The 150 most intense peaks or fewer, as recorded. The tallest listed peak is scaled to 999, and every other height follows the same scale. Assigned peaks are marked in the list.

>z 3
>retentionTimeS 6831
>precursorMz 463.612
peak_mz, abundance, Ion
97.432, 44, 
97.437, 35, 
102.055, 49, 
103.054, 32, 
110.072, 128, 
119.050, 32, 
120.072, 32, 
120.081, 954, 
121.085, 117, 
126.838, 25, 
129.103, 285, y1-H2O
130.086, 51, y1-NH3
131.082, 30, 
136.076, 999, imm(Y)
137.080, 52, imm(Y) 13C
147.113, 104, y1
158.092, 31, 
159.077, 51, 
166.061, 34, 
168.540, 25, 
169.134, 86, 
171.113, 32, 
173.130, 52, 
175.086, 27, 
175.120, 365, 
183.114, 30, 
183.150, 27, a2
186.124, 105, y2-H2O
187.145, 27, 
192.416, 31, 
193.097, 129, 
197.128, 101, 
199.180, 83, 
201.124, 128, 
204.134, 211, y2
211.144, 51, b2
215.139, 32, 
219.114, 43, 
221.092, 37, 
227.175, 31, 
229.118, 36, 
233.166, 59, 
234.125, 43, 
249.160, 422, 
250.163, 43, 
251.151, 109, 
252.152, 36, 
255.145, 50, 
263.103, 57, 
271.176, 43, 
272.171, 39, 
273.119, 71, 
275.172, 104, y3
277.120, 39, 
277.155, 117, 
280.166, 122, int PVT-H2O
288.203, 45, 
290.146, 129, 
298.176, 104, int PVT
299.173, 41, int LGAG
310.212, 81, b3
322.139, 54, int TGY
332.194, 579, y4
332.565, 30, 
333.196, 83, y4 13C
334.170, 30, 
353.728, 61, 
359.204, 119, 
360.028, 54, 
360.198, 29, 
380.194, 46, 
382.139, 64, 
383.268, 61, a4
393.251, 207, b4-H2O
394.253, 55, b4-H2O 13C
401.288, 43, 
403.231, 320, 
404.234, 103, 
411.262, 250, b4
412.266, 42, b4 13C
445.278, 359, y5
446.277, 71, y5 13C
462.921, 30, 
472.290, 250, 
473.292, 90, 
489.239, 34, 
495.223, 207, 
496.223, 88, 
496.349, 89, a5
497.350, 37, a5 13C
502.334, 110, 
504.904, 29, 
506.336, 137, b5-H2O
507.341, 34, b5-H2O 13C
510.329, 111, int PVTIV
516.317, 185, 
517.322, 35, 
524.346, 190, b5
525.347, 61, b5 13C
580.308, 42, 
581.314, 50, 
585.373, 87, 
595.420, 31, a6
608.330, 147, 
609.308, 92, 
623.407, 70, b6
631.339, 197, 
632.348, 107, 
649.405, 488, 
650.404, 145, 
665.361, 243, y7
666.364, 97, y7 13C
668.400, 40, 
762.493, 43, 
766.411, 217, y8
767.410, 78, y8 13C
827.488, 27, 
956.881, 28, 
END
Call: IPVTIVTGYLGAGK, 99%
Theoretical neutral mass: 1387.8075 Da
Cleavages seen: 11 of 13
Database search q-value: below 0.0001
Observed mass: 1387.814 Da
Likely also present: IHEDIFDIIDR [z=3] - 175.120 = y1 | 251.151 = b2 | 290.146 = y2 | 380.194 = b3 | 403.231 = y3 | 495.223 = b4 | 516.317 = y4 | 631.339 = y5

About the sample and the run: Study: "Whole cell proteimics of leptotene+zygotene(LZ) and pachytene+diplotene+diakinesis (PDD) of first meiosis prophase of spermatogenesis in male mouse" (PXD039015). The specimen is from Mus musculus. The proteins underwent trypsin digestion. How were the spectra acquired? On Q Exactive Plus, using HCD.